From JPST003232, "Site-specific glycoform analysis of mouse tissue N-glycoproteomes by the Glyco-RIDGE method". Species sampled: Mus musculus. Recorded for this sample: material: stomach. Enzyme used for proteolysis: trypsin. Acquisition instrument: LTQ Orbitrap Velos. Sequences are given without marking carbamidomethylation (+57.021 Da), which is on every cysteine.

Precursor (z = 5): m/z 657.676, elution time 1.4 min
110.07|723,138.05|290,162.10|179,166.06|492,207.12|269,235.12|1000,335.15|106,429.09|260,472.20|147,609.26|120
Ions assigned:
235.12 → b2
110.07 → Imm-H
207.12 → a2
472.20 → y3
609.26 → y4
335.15 → y2
Shortlist: {"PHPHSSSRPQSHTSNQCNQCTCSHHCR": 0.60}